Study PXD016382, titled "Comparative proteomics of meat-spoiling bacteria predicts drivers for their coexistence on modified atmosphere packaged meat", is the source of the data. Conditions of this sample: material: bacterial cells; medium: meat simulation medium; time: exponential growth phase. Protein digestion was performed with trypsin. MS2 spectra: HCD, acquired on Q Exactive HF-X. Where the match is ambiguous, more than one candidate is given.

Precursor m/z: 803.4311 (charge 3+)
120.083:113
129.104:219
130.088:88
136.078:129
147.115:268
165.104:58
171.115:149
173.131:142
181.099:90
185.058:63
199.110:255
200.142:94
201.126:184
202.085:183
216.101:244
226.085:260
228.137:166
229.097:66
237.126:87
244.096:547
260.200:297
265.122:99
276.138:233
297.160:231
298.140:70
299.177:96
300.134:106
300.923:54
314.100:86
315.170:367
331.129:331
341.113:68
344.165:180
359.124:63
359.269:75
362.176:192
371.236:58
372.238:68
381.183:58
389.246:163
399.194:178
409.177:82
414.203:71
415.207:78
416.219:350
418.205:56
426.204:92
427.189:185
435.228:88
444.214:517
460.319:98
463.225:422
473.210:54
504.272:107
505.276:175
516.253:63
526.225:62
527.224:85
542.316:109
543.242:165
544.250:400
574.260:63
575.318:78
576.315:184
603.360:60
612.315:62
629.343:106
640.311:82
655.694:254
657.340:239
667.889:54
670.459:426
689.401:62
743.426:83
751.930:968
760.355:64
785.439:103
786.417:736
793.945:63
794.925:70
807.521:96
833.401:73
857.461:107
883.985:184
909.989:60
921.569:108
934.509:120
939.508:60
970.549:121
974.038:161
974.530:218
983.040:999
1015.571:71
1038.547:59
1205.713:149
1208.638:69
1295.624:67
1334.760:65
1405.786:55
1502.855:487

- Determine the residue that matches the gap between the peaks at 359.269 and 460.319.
  The distance between the peaks is 101.050, which fits the residue mass of threonine (T), 101.048.

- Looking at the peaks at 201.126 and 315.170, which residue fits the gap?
  Gap of 114.044 observed, consistent with residue mass 114.043 for asparagine (N).

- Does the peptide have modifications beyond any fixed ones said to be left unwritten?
  No reportable modification.

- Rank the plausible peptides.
  LSNEPTYTPAEGNLNHPLTVIK
Confidence: near certain

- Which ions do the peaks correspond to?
  129.10 → y1-H2O
130.09 → y1-NH3
136.08 → Imm-Y
147.12 → y1
171.12 → int(PT-CO)
173.13 → a2
181.10 → int(PT-H2O)
199.11 → int(PT)
200.14 → int(NL-CO)
201.13 → b2
202.09 → int(SN)
216.10 → int(NE-CO)
226.09 → int(NE-H2O)
228.14 → int(NL)
237.13 → int(TY-CO)
244.10 → int(NE)
260.20 → y2
265.12 → int(TY)
297.16 → b3-H2O
298.14 → b3-NH3
315.17 → b3
331.13 → int(SNE)
344.17 → int(PTY-H2O)
359.27 → y3
362.18 → int(PTY)
399.19 → int(TPAE)
414.20 → int(EGNL)
416.22 → a4
426.20 → b4-H2O
427.19 → b4-NH3
444.21 → b4
460.32 → y4
463.23 → int(PTYT)
603.36 → y11(2+)
667.89 → y12(2+)
670.46 → y6
751.93 → y14(2+)
793.95 → y15-NH3(2+)
807.52 → y7
883.99 → y16(2+)
921.57 → y8
934.51 → y17(2+)
974.04 → y18-H2O(2+)
974.53 → y18-NH3(2+)
983.04 → y18(2+)
1038.55 → y19-H2O(2+)
1205.71 → y11
1334.76 → y12
1405.79 → y13
1502.86 → y14

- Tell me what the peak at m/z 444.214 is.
  The identity of the m/z 444.214 peak is b4: the first 4 residues (LSNE), charge 1+.

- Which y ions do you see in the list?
  y1, y2, y3, y4, y6, y7, y8, y11, y12, y13, y14, y16, y17 and y18.

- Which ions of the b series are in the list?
  b2, b3 and b4.

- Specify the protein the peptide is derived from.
  Acetolactate synthase AlsS (alsS, A0AB35G2H1, Leuconostoc gelidum), residues 358 to 379; number of other genes with the same peptide: 2.